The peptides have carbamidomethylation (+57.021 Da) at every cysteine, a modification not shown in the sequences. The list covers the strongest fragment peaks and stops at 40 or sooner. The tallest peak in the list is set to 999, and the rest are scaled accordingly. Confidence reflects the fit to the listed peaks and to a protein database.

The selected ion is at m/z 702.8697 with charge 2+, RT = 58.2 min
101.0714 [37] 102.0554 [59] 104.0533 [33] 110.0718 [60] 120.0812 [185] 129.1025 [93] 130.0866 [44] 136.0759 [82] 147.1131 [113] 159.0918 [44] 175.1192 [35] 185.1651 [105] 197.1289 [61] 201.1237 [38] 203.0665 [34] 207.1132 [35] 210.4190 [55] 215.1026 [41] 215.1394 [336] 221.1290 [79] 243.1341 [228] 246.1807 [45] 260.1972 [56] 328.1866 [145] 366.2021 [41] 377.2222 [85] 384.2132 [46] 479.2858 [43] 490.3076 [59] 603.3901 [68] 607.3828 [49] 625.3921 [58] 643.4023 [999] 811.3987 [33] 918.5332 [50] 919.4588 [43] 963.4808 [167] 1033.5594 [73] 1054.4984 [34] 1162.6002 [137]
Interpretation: LEEDSEVLLMVK
Confidence: high, 99%
Alternative assignments: nothing close
Formula: C61H105N13O22S
Matched intensity: 35%
Backbone bonds with an ion: 8 of 11
From protein: Protein CutA homolog (LOC116297729, A0A6P8I2X6)
Stretches of unproven order: L1-E2, S5-V7
Annotation: 102.06 [Imm-E], 104.05 [Imm-M], 129.10 [y1-H2O], 130.09 [y1-NH3], 147.11 [y1], 215.14 [a2], 243.13 [b2], 246.18 [y2], 377.22 [y3], 490.31 [y4], 603.39 [y5], 918.53 [y8], 1033.56 [y9], 1162.60 [y10]

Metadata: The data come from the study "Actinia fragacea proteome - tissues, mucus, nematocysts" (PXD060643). The sample derives from Actinia fragacea. Sample conditions: extract: SDT buffer protein extract, trypsin digest. Peptides were generated by digestion with trypsin. Measured on Q Exactive HF (HCD).